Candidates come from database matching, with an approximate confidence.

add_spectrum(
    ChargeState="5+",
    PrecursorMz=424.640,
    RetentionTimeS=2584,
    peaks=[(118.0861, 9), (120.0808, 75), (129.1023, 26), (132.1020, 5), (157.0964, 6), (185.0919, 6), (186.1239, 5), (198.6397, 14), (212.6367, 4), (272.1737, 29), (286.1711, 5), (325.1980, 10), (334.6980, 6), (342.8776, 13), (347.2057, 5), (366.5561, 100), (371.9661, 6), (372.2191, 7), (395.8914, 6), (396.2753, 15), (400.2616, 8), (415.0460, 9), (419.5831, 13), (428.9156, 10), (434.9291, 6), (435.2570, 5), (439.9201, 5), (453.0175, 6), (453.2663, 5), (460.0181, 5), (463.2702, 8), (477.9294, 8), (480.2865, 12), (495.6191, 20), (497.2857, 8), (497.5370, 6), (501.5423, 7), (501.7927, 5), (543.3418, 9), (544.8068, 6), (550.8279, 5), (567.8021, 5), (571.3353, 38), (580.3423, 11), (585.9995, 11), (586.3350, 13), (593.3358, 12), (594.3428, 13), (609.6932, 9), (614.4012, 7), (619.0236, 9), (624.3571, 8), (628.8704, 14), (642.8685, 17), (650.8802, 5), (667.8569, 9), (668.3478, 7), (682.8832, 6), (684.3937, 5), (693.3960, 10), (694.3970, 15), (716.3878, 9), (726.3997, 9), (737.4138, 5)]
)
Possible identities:
1. PRAVFPSIVGRPRHQGVM(ox)V	90%
Modifications: oxidation on M18
Calculated monoisotopic mass: 2118.1633 Da
Bond coverage: 8 of 18
Observed mass: 2118.164 Da
Order not shown by the fragments: P1-A3, I8-G16
Peak labels:
imm(F)	120.0808
b5	571.3353
y13-CH4SO^2	694.3970
b16^3 iso1	586.3350
b16^3	585.9995
b3	325.1980
y13^2	726.3997
a5	543.3418
b17^3	619.0236
y1	118.0861
y12^2	682.8832
b6^2	334.6980
y12-CH4SO^2	650.8802
b5^2	286.1711
b7-H2O	737.4138
b4^2	212.6367

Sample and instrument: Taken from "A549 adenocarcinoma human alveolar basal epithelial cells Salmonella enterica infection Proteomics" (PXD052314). Species in the dataset: Escherichia coli and Homo sapiens. Sample conditions: strain: A549; material: cells. Enzyme: none (no digestion step). Mass spectrometer: Orbitrap Exploris 480. Fragmentation method: HCD.